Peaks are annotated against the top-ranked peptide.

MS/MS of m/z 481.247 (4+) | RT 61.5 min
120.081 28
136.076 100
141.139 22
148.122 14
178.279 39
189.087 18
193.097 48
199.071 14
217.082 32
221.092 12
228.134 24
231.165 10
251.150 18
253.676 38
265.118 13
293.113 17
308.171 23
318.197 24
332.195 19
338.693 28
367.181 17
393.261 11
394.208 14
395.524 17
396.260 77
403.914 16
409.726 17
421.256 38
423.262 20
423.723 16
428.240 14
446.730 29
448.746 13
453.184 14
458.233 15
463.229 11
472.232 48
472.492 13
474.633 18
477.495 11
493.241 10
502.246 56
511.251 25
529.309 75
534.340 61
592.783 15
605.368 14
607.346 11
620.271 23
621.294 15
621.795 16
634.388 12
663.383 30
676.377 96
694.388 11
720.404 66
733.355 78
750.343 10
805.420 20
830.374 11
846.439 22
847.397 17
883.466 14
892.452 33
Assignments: 136.076 immonium Y, 676.377 y6-H2O, 529.309 y5-H2O, 720.404 b7, 534.340 b5, 193.097 int. GY-CO, 421.256 b4, 892.452 y8-H2O, 217.082 int. ES, 663.383 b6, 446.730 y8-H2O++, 120.081 immonium F, 338.693 y6-H2O++, 511.251 y9-H2O++, 308.171 b3, 805.420 y7-H2O, 332.195 b6++, 251.150 b2, 189.087 int. ES-CO, 293.113 int. YE, 621.795 y11-H2O++ iso1, 621.294 y11-H2O++, 592.783 y10-H2O++, 199.071 int. ES-H2O, 883.466 b8, 265.118 int. YE-CO, 221.092 int. GY, 393.261 a4, 694.388 y6
Top hit: LHGLLEGYESEFGTTIR - near certain, 99%
PTMs: none | Formula: C86H132N22O28 | Calculated monoisotopic mass: 1920.9581 Da | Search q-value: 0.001 | Protein match: 3D-(3,5/4)-trihydroxycyclohexane-1,2-dione hydrolase (iolD, P42415) | Position in protein: 354-370 | Observed mass: 1920.959 Da

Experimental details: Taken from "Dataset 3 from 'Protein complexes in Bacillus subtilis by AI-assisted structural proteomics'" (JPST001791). Biological source: Bacillus subtilis subsp. subtilis str. 168. In-cell crosslinking mass spectrometry with the cleavable crosslinker DSSO was used to map protein-protein interactions in Bacillus subtilis. For this dataset the soluble proteome of crosslinked cells was separated by protein size exclusion chromatography into pools, each digested, with crosslinked peptides enriched and fractionated by cation exchange and peptide size exclusion chromatography before LC-MS; results were used to validate AlphaFold-Multimer models. Experimental condition: strain: 168; material: cells, soluble proteome; treatment: in-cell crosslinking with DSSO; extract: crosslinked peptides enriched by cation exchange and size exclusion chromatography. Digestion enzyme: trypsin. The instrument used was Orbitrap Fusion Lumos.